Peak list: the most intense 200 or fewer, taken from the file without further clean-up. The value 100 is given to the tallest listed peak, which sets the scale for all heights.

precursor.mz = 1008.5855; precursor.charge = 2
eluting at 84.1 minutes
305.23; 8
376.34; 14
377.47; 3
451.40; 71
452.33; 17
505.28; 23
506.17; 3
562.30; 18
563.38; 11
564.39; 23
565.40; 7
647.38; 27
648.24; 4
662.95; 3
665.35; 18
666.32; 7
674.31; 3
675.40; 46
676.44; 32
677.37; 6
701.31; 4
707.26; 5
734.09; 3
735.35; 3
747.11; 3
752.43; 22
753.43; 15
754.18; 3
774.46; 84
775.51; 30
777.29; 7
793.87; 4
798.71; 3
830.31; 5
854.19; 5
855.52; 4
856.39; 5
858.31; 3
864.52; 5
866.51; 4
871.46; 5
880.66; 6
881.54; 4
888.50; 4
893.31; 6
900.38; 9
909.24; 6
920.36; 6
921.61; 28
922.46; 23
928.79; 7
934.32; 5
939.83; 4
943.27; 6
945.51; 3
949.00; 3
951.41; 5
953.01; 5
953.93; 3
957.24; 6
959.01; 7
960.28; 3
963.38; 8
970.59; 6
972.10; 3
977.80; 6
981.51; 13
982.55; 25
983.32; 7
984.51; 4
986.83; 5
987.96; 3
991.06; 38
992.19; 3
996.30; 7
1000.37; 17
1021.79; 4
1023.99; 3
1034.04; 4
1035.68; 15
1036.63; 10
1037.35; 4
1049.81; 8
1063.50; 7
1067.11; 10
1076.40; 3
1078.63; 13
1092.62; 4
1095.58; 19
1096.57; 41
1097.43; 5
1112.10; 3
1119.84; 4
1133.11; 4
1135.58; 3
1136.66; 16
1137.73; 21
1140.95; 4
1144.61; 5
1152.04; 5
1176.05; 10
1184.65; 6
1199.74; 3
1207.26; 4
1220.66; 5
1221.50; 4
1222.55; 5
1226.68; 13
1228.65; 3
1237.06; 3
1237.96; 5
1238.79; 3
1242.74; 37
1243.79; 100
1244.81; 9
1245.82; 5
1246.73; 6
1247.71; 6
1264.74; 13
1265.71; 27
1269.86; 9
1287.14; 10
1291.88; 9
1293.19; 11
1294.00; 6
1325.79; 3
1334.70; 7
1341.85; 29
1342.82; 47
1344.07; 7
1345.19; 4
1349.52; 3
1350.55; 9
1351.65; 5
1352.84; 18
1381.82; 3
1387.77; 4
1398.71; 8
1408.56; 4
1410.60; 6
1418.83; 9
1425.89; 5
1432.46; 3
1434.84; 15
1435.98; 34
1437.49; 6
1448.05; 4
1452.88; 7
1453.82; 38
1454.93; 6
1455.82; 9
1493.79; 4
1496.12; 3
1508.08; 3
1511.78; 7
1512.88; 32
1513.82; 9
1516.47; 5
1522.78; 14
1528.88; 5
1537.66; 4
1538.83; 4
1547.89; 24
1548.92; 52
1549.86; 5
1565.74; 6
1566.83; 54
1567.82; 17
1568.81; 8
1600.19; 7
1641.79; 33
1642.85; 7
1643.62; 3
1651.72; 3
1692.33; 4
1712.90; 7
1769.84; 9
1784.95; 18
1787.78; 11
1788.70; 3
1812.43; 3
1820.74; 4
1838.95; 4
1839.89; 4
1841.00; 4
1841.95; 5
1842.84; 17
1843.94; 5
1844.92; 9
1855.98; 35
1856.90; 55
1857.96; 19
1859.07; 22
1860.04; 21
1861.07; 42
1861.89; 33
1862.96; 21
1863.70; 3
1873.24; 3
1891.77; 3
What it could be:
* [+304.2071]-AEGIVFNTQSTIK[+304.2071]	very high
Formula: C78[13C]14H152N18[15N]4O27
Calculated monoisotopic mass: 2015.1548 Da
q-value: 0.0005
Observed mass: 2015.156 Da
Interpreted peaks:
m/z 376.34: b1
m/z 377.47: b1+i
m/z 451.40: y1
m/z 452.33: y1+i
m/z 505.28: b2
m/z 506.17: b2+i
m/z 562.30: b3
m/z 564.39: y2
m/z 565.40: y2+i
m/z 647.38: a4
m/z 675.40: b4
m/z 752.43: y4
m/z 774.46: b5
m/z 775.51: b5+i
m/z 880.66: y5
m/z 881.54: y5+i
m/z 921.61: b6
m/z 981.51: y6
m/z 1035.68: b7
m/z 1036.63: b7+i
m/z 1078.63: y7-NH3
m/z 1095.58: y7
m/z 1136.66: b8
m/z 1242.74: y8
m/z 1246.73: b9-H2O
m/z 1264.74: b9
m/z 1334.70: b10-NH3
m/z 1341.85: y9
m/z 1434.84: b11-H2O
m/z 1452.88: b11
m/z 1547.89: b12-H2O

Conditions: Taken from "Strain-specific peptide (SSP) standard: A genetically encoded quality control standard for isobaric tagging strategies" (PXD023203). Taxon: Mus musculus. Sample conditions: material: liver; mixed channels: liver from 8 mouse strains (129S1/SvImJ, A/J, C57BL/6J, CAST/EiJ, NOD/ShiLtJ, NZO/HlLtJ, PWK/PhJ, WSB/EiJ). Proteins were digested with trypsin. Instrument: Orbitrap Eclipse (fragmentation by CID). MS2 resolution: low (0.5 m/z tolerance).